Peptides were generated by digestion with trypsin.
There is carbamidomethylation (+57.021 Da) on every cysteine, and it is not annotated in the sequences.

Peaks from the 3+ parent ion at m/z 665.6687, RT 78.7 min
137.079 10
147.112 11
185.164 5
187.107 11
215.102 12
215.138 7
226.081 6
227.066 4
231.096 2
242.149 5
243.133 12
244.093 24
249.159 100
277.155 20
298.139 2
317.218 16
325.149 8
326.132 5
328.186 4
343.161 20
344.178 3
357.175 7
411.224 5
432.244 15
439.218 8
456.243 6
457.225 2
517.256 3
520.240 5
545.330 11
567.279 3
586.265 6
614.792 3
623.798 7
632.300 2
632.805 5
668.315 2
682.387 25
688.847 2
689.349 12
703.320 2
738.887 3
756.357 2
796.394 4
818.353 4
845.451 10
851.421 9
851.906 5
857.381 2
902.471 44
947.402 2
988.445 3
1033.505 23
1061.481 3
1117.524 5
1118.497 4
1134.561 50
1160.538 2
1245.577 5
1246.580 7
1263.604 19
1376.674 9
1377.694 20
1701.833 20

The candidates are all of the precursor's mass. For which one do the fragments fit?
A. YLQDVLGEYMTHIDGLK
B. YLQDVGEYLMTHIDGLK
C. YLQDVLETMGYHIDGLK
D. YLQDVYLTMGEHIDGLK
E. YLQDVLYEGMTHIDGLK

C = YLQDVLETMGYHIDGLK. b and y ions that find a matching peak: 11 for A, 9 for B, 16 for C, 9 for D and 11 for E.

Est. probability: 0.99
Labelled peaks:
147.112: y(1)
317.218: y(3)
432.244: y(4)
545.330: y(5)
682.387: y(6)
845.451: y(7)
902.471: y(8)
1033.505: y(9)
517.256: y(9)²⁺
1134.561: y(10)
1263.604: y(11)
632.300: y(11)²⁺
1376.674: y(12)
688.847: y(12)²⁺
277.155: b(2)
520.240: b(4)
1117.524: y(10)-NH3
1246.580: y(11)-NH3
623.798: y(11)-NH3²⁺
249.159: a(2)
187.107: DV-CO internal
215.102: DV internal
215.138: LE-CO internal
231.096: ET internal
242.149: LQ internal
243.133: LE internal
244.093: QD internal
328.186: DVL internal
343.161: QDV internal
357.175: LQD internal
456.243: LQDV internal
457.225: DVLE internal